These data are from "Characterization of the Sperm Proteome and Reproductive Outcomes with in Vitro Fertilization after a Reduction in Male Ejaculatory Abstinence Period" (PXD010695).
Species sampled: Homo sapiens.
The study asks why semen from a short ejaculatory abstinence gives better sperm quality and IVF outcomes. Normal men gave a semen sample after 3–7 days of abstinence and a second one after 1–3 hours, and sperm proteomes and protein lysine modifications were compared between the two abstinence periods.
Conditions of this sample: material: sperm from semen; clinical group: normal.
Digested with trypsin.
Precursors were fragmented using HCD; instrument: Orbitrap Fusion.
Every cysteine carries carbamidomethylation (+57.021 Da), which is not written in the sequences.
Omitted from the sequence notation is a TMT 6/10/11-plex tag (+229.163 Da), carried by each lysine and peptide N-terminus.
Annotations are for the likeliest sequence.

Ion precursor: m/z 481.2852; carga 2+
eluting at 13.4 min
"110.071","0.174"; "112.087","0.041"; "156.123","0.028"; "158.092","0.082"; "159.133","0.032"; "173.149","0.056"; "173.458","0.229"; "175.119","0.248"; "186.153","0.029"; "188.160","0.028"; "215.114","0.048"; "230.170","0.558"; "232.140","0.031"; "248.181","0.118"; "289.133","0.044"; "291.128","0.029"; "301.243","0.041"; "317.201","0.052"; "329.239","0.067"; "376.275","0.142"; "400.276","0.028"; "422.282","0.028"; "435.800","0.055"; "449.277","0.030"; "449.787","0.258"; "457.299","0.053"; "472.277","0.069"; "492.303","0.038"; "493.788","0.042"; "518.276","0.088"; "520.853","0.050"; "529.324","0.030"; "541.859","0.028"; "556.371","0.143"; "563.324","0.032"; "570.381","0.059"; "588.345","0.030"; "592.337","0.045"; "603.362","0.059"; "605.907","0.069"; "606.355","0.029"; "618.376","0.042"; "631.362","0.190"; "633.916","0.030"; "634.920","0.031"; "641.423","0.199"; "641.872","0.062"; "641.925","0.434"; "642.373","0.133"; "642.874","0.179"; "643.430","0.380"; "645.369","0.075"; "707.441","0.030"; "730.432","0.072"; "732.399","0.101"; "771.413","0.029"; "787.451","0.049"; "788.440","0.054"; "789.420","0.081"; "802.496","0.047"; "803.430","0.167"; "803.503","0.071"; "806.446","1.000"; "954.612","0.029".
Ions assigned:
tag ion 230.170
y1 175.119
b5 631.362
b4 518.276
y1-NH3 158.092
y7 645.369
b6 730.432
parent-H2O^2 472.277
a5 603.362
b1 317.201
b7 787.451
y2-NH3 215.114
imm. R-NH3 112.087
y2 232.140
y6 588.345
Candidate: SGSGLVGR
Posterior probability: 99%
Other candidates: none found
Cleavages seen: 6 of 7
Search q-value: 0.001
Protein: Clusterin (CLU, P10909)
Location: 131-138
Species: Homo sapiens